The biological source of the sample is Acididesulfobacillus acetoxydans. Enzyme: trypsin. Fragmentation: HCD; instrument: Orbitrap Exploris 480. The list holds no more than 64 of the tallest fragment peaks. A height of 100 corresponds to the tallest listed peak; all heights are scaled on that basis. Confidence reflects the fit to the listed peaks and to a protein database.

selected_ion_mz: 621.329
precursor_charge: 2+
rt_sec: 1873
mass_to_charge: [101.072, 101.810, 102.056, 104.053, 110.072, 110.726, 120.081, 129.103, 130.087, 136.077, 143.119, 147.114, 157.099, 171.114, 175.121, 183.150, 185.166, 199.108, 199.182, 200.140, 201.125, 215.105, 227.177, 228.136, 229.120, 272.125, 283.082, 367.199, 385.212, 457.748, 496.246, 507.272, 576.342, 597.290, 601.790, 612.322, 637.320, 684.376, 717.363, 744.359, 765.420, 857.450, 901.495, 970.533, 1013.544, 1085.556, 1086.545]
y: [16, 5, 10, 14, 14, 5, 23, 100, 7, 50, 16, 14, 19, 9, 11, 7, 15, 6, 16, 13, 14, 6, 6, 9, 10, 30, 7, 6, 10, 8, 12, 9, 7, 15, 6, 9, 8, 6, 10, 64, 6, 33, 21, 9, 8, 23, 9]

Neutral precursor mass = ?
1240.643 Da, which is the difference m/z − 1.00728 multiplied by 2.

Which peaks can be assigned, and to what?
- 147.114: y1
- 367.199: y3
- 496.246: y4
- 597.290: y5
- 744.359: y6
- 857.450: y7
- 970.533: y8
- 1085.556: y9
- 157.099: b2
- 272.125: b3
- 385.212: b4
- 130.087: y1-NH3
- 129.103: a2
- 612.322: precursor-H2O(2+)
- 199.182: LI-CO internal
- 201.125: DL-CO internal
- 215.105: VD internal
- 227.177: LI internal
- 229.120: DL internal
- 102.056: imm(E)
- 120.081: imm(F)
- 136.077: imm(Y)

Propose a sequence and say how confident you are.
GVDLIFTEGYK
Confidence in the match: 99%

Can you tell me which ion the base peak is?
That's a2 at m/z 129.103, in other words the first 2 residues (GV), charge 1+, minus CO.

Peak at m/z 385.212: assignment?
That peak, m/z 385.212, is b4: the first 4 residues (GVDL), charge 1+.

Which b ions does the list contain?
b2, b3 and b4.

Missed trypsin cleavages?
No, none.